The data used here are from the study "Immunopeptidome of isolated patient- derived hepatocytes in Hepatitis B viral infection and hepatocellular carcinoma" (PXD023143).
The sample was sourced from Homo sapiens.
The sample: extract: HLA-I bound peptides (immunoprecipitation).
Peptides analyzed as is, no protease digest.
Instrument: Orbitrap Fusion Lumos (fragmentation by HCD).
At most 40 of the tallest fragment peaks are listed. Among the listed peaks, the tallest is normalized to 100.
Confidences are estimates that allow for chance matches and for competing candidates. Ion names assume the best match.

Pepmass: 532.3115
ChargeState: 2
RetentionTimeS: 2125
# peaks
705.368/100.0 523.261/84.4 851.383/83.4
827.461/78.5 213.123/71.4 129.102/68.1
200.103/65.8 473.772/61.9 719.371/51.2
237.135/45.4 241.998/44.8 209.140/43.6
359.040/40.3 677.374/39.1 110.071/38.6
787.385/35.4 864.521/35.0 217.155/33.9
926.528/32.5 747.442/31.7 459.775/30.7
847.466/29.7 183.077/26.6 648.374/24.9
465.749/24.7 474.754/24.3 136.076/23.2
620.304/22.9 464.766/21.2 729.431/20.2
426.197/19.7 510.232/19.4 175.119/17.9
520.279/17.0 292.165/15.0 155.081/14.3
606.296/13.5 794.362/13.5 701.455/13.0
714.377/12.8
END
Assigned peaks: y2 = 217.155; y6 = 701.455; y7 = 864.521; b2 = 200.103; b5 = 620.304; b6 = 719.371; b7 = 847.466; b8++ = 473.772; b2-NH3 = 183.077; b8-H2O++ = 464.766; internal YKEV = 520.279; immonium Y = 136.076
Rank 1: AQYKEVKVV
ID confidence: 0.99
PTMs: none; Molecular formula: C49H82N12O14; Calculated mass: 1062.6073 Da; Precursor error: +1.0 ppm; Cleavages seen: 6 of 8; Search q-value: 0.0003; Protein: Regulation of nuclear pre-mRNA domain-containing protein 2 (RPRD2, Q5VT52); Observed mass: 1062.608 Da